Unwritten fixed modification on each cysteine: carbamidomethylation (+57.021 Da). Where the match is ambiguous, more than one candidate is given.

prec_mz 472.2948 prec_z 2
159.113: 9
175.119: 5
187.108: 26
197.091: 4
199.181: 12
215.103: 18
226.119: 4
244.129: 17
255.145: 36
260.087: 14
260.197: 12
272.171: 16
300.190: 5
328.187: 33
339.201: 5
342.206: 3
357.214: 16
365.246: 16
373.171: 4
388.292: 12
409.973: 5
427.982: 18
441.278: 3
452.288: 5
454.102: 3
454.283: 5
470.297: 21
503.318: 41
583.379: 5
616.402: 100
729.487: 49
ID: [+27.9949]-SVLLDKIK
Certainty: 65%
Alternatives: S[+27.9949]VLLDKIK 20%
Organism: Homo sapiens
Explained peaks for the first candidate: 187.108 -> a2 | 197.091 -> b2-H2O | 215.103 -> b2 | 244.129 -> internal DK | 260.197 -> y2 | 300.190 -> a3 | 328.187 -> b3 | 357.214 -> internal LDK | 365.246 -> y6++ | 388.292 -> y3 | 470.297 -> internal LLDK | 503.318 -> y4 | 616.402 -> y5 | 729.487 -> y6

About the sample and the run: Sample from Homo sapiens. Recorded for this sample: strain: adipose tissue-derived mesenchymal stem cells (passage 4); material: small extracellular vesicles from culture supernatant; treatment: none (control); medium: serum-free advanced DMEM with GlutaMAX; time: 48 h conditioning; extract: ultracentrifugation-enriched small extracellular vesicles, tryptic digest. Protease for the digest: trypsin. Acquisition was done on Q Exactive HF.